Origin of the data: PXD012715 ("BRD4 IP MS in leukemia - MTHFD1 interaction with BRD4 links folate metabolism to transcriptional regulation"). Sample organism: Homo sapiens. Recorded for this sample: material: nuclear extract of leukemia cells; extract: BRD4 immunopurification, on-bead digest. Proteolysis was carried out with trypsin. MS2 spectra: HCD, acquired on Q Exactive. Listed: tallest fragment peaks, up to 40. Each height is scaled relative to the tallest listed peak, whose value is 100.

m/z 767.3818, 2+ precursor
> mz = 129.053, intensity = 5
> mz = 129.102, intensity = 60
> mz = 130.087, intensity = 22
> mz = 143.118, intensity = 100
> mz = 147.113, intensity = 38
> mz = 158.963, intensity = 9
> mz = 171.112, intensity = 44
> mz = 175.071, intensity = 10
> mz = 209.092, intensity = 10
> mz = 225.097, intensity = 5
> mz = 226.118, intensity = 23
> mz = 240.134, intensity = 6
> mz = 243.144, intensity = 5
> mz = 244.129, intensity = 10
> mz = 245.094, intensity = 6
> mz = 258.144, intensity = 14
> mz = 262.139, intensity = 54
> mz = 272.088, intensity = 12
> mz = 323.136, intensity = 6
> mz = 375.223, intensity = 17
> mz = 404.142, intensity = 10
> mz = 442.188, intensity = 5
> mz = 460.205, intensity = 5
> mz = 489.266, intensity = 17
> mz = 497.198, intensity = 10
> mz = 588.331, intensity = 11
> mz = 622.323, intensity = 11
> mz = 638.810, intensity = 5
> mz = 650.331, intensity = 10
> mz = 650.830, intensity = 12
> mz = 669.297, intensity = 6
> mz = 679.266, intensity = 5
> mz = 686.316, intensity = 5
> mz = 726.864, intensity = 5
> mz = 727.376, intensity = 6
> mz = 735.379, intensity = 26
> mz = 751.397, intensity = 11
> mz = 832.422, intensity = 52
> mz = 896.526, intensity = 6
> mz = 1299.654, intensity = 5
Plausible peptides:
1) GLSSDNKPM(ox)VNLDK [0.99]
PTMs: oxidation on M9 | Explained intensity: 78% | Cleavages seen: 9 of 13 | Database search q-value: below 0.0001 | Source protein: SAP domain-containing ribonucleoprotein (SARNP, P82979) | Protein's organism: Homo sapiens
Fragment matches:
- 129.102: y1-H2O
- 130.087: y1-NH3
- 143.118: a2
- 147.113: y1
- 171.112: b2
- 175.071: internal SS
- 240.134: b3-H2O
- 243.144: internal NK
- 244.129: y2-H2O
- 245.094: internal PM(ox)
- 258.144: b3
- 262.139: y2
- 375.223: y3
- 404.142: internal SSDN
- 442.188: b5-H2O
- 460.205: b5
- 489.266: y4
- 588.331: y5
- 638.810: y11 2+
- 686.316: internal PM(ox)VNLD
- 735.379: parent-CH4SO 2+
- 832.422: y7
- 1299.654: y12-CH4SO